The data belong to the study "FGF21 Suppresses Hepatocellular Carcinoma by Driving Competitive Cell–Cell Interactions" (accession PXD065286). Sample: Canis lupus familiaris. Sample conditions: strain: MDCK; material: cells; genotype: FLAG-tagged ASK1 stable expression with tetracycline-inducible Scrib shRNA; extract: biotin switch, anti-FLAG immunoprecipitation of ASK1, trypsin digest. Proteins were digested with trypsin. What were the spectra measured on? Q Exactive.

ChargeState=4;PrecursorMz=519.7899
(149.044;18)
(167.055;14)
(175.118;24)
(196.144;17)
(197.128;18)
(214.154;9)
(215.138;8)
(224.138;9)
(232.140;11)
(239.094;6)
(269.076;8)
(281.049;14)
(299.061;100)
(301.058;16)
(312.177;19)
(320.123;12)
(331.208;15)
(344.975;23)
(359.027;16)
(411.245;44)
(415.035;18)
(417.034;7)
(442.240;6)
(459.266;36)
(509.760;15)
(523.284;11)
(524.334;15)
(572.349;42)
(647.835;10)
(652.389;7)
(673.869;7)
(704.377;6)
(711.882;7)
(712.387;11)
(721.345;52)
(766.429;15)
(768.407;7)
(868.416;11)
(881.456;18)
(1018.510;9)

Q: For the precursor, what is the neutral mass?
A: A neutral mass of 2075.130 Da follows from (m/z − 1.00728) × 4.

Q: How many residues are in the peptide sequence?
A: Length: 17 residues.

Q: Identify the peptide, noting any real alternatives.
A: QILEGLKYLHDNQIVHR [0.99]

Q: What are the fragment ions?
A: y1 = 175.118, y2 = 312.177, y3 = 411.245, y4 = 524.334, y5 = 652.389, y6 = 766.429, y7 = 881.456, y8 = 1018.510, y8++ = 509.760, y10++ = 647.835, y11++ = 711.882, b2-H2O = 224.138, b5-H2O = 523.284, a2 = 214.154, y11++ iso1 = 712.387

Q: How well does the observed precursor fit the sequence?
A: The error is +1.4 ppm, given a calculated m/z of 519.7892.